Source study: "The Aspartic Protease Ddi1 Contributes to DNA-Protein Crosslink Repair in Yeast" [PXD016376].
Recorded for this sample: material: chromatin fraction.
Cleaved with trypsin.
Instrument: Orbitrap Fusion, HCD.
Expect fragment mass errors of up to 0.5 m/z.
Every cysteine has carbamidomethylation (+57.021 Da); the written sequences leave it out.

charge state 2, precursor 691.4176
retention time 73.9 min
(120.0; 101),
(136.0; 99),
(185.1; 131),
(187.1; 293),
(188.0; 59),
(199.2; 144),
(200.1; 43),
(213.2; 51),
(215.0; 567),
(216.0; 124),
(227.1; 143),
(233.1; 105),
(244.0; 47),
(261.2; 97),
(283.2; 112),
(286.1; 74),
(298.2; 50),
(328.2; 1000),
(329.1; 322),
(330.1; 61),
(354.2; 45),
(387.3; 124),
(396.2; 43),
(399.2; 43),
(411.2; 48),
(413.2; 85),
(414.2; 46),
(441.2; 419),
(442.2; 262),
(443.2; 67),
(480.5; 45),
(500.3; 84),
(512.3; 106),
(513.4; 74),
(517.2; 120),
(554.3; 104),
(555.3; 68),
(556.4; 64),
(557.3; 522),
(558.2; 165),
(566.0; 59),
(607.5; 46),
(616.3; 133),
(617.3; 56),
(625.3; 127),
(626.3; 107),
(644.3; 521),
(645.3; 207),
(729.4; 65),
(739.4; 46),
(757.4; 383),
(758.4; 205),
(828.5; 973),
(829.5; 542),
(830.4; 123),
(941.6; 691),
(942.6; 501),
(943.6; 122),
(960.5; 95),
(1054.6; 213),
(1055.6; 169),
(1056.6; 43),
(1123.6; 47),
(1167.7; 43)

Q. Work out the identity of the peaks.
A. 185.1 is y1 | 286.1 is y2 | 387.3 is y3 | 500.3 is y4 | 557.3 is y5 | 644.3 is y6 | 757.4 is y7 | 828.5 is y8 | 941.6 is y9 | 1054.6 is y10 | 1167.7 is y11 | 215.0 is b2 | 328.2 is b3 | 441.2 is b4 | 554.3 is b5 | 625.3 is b6 | 739.4 is y7-H2O | 187.1 is a2 | 413.2 is a4 | 558.2 is y5 iso1 | 645.3 is y6 iso1 | 758.4 is y7 iso1 | 829.5 is y8 iso1 | 942.6 is y9 iso1 | 1055.6 is y10 iso1

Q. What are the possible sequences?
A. DVLLIALSGITTR[Label:13C(6)15N(4)]
Probability: 99%

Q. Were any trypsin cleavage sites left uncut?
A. Zero.